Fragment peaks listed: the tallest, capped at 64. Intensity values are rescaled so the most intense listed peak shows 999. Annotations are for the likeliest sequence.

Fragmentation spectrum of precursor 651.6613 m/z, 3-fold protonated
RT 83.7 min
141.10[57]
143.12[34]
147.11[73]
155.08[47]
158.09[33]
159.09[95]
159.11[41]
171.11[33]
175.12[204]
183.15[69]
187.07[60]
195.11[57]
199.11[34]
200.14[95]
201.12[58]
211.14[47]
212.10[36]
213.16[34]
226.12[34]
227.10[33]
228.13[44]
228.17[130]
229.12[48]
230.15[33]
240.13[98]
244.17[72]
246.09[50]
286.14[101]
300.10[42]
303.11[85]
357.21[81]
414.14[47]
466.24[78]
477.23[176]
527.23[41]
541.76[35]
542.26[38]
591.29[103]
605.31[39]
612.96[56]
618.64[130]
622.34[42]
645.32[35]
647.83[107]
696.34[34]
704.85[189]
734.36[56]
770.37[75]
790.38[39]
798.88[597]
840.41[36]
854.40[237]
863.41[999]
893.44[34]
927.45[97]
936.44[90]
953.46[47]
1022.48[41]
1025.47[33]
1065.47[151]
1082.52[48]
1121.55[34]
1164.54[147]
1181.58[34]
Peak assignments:
| m/z | ion |
|---|---|
| 158.09 | y1-NH3 |
| 175.12 | y1 |
| 187.07 | int. EG |
| 199.11 | b4-NH3++ |
| 200.14 | int. NI-CO |
| 201.12 | int. VE-CO |
| 211.14 | b2-NH3 |
| 213.16 | int. IV |
| 228.13 | int. NI |
| 228.17 | b2 |
| 229.12 | int. VE |
| 246.09 | int. MN |
| 303.11 | int. GMN |
| 357.21 | b3 |
| 466.24 | y4 |
| 477.23 | y8++ |
| 541.76 | y9++ |
| 542.26 | y9++ 13C |
| 591.29 | y10++ |
| 605.31 | y5-NH3 |
| 618.64 | y16+++ |
| 622.34 | y5 |
| 647.83 | y11++ |
| 696.34 | y12-NH3++ |
| 704.85 | y12++ |
| 734.36 | y6-NH3 |
| 770.37 | y13++ |
| 798.88 | y14++ |
| 854.40 | y15-H2O++ |
| 863.41 | y15++ |
| 927.45 | y16++ |
| 936.44 | y8-NH3 |
| 953.46 | y8 |
| 1065.47 | y9-NH3 |
| 1164.54 | y10-NH3 |
| 1181.58 | y10 |
Sequences that fit: {"VKEGMNIVEAMERFGSR": "very high, 99%"}
PTMs: none | Error: +0.6 ppm | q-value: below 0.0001 | Protein: Peptidyl-prolyl cis-trans isomerase (PPIA, F6X6A6) | Protein positions: 132-148

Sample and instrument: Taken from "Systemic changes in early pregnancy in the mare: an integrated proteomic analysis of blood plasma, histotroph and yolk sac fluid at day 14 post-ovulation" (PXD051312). Derived from Equus caballus. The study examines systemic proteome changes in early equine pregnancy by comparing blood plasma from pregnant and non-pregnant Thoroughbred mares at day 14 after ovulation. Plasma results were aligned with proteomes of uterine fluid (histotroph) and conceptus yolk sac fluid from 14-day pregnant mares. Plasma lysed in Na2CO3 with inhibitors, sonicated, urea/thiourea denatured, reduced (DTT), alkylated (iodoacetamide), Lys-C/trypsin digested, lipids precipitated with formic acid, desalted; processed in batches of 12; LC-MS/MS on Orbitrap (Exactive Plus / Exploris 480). The proteins had been digested by trypsin. Acquired with HCD fragmentation.